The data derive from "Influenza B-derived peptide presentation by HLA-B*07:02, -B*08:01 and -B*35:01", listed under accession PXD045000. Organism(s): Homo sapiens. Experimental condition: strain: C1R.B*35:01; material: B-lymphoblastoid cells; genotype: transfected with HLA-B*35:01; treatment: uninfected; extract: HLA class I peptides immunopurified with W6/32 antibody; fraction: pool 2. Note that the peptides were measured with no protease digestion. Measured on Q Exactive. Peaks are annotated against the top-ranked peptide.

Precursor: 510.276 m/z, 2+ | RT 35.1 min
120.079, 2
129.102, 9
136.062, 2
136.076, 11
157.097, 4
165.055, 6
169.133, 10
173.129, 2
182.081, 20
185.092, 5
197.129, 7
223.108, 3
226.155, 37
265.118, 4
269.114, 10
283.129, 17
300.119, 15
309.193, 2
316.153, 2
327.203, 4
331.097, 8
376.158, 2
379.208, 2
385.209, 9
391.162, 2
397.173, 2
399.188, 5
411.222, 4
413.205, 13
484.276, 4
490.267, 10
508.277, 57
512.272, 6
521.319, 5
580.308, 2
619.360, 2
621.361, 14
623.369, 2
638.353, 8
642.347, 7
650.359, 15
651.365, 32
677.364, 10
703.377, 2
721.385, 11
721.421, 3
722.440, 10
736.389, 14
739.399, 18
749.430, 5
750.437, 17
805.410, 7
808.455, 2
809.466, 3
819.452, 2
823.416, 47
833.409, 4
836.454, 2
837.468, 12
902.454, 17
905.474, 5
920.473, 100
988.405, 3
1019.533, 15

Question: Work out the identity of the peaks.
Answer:
mz,ion
182.081,y1
283.129,y2
411.222,y3
508.277,y4
621.361,y5
736.389,y6
823.416,y7
920.473,y8
197.129,b2
399.188,b4
512.272,b5
265.118,y2-H2O
490.267,y4-H2O
805.410,y7-H2O
902.454,y8-H2O
169.133,a2
484.276,a5
157.097,int PS-CO
185.092,int PS
226.155,int PK
300.119,int PSD
309.193,int PKT-H2O
316.153,int SDI
327.203,int PKT
413.205,int PSDI
638.353,int PSDIPK
136.076,imm Y

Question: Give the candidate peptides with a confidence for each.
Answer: VPSDIPKTY (prob. 99%)

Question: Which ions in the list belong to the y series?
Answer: y1, y2, y3, y4, y5, y6, y7 and y8.

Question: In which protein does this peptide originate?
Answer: Protein furry homolog-like (FRYL, O94915), residues 2258 to 2266.